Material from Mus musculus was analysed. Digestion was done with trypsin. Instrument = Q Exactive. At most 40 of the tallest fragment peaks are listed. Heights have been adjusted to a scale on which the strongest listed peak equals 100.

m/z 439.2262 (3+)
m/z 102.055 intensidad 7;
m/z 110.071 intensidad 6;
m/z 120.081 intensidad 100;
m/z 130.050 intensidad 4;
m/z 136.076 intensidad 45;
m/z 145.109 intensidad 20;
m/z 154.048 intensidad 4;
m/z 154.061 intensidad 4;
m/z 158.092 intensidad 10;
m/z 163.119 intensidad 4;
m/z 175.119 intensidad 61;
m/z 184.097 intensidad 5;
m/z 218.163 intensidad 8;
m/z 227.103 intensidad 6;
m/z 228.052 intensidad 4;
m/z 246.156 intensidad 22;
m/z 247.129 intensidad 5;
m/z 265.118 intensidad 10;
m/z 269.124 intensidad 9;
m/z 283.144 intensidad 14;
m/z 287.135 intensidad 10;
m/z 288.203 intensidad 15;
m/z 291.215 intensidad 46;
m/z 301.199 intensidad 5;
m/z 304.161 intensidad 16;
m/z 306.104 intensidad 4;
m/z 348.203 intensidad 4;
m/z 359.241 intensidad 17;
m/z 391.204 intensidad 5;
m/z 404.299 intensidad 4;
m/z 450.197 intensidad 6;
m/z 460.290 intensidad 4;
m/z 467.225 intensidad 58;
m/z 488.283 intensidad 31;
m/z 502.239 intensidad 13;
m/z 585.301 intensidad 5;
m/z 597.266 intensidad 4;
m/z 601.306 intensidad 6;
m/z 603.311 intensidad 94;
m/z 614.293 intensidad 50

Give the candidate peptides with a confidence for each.
[+144.1021]-TLEDVFYER, probability 0.99

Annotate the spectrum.
175.119 (y1), 304.161 (y2), 467.225 (y3), 614.293 (y4), 246.156 (b1), 359.241 (b2), 488.283 (b3), 603.311 (b4), 158.092 (y1-NH3), 287.135 (y2-NH3), 450.197 (y3-NH3), 597.266 (y4-NH3), 585.301 (b4-H2O), 218.163 (a1), 460.290 (a3), 102.055 (immonium E), 120.081 (immonium F), 136.076 (immonium Y), 145.109 (cleaved tag)

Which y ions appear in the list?
y1, y2, y3 and y4.

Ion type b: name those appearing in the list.
b1, b2, b3 and b4.

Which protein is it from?
V-type proton ATPase subunit d 2 (Atp6v0d2, Q80SY3), residues 288 to 296.